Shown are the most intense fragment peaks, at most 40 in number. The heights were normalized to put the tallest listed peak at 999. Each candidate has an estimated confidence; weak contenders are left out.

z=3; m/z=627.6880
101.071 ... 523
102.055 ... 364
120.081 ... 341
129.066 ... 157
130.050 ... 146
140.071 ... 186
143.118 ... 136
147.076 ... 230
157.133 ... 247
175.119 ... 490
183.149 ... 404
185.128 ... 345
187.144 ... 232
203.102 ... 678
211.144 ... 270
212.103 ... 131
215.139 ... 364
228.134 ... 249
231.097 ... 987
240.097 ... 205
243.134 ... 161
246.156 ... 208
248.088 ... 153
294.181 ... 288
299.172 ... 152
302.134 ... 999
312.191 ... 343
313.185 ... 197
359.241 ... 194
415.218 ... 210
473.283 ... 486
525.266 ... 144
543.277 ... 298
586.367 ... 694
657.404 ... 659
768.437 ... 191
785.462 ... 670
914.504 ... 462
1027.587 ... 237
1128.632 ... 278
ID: TEALQPLTLEQALNLAR - near certain, 99%
Formula: C82H141N23O27; Share of listed intensity explained: 88%; Precursor neutral mass: 1880.042 Da; Residues the ladder does not order: T1-E2, P6-L7
Ions assigned:
| m/z | ion |
|---|---|
| 101.07 | Imm-Q |
| 102.06 | Imm-E |
| 157.13 | AL-CO internal |
| 175.12 | y1+ |
| 183.15 | PL-CO internal |
| 185.13 | AL internal |
| 187.14 | LT-CO internal |
| 203.10 | a2+ |
| 211.14 | PL internal |
| 215.14 | LT internal |
| 228.13 | LN internal |
| 231.10 | b2+ |
| 243.13 | LE internal |
| 246.16 | y2+ |
| 294.18 | PLT-H2O internal |
| 299.17 | ALN internal |
| 302.13 | b3+ |
| 312.19 | PLT internal |
| 313.19 | ALQ internal |
| 359.24 | y3+ |
| 415.22 | b4+ |
| 473.28 | y4+ |
| 525.27 | b5-H2O+ |
| 543.28 | b5+ |
| 586.37 | y5+ |
| 657.40 | y6+ |
| 768.44 | y7-NH3+ |
| 785.46 | y7+ |
| 914.50 | y8+ |
| 1027.59 | y9+ |
| 1128.63 | y10+ |

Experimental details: Taxon: Synechococcus elongatus PCC 7942 = FACHB-805. Experimental condition: strain: PCC 7942; material: isolated thylakoid membranes; genotype: wild type; medium: BG11; treatment: growth light (40 µmol photons m-2 s-1); time: 14 days. Protease: trypsin. The instrument in this experiment was Q Exactive.